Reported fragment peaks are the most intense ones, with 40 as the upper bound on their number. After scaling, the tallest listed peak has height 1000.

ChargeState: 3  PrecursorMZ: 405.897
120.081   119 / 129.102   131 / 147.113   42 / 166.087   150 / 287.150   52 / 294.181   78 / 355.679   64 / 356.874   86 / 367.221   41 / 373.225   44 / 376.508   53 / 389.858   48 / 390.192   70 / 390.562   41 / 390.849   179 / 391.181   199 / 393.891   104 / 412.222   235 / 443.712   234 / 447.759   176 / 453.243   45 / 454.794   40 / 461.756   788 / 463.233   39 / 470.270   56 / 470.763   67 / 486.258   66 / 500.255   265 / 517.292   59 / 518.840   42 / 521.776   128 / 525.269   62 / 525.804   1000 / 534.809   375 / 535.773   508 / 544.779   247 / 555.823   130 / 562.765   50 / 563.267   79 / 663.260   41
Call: RRMEHLVKF (confident, 99%)
Explained intensity: 44% | Protein match: A-kinase anchor protein 10, mitochondrial (AKAP10, O43572) | Residues: 146-154 | Organism: Homo sapiens | Neutral mass: 1214.669 Da | Order not fixed by the main ion series: R1-E4
Labelled peaks:
120.081   119 <immonium F> / 129.102   131 <unknown> / 147.113   42 <unknown> / 166.087   150 <y1+> / 287.150   52 <b4++> / 294.181   78 <y2+> / 355.679   64 <b5++> / 356.874   86 <unknown> / 367.221   41 <unknown> / 373.225   44 <unknown> / 376.508   53 <unknown> / 389.858   48 <unknown> / 390.192   70 <unknown> / 390.562   41 <unknown> / 390.849   179 <unknown> / 391.181   199 <unknown> / 393.891   104 <unknown> / 412.222   235 <b6++> / 443.712   234 <unknown> / 447.759   176 <unknown> / 453.243   45 <b7-NH3++> / 454.794   40 <unknown> / 461.756   788 <b7++> / 463.233   39 <unknown> / 470.270   56 <unknown> / 470.763   67 <unknown> / 486.258   66 <unknown> / 500.255   265 <unknown> / 517.292   59 <b8-NH3++> / 518.840   42 <unknown> / 521.776   128 <y8-NH3++> / 525.269   62 <unknown> / 525.804   1000 <b8++> / 534.809   375 <unknown> / 535.773   508 <unknown> / 544.779   247 <unknown> / 555.823   130 <unknown> / 562.765   50 <unknown> / 563.267   79 <unknown> / 663.260   41 <unknown>

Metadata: Source organism: Homo sapiens. Recorded for this sample: material: CD34-enriched hematopoietic progenitor cells from mobilized blood; clinical group: benign (no hematological malignancy); extract: HLA class I peptides (W6/32 immunoaffinity); method: nano-LC-MS/MS, Orbitrap Fusion Lumos, CID, positive. Protease: none. Fragmentation was carried out by CID.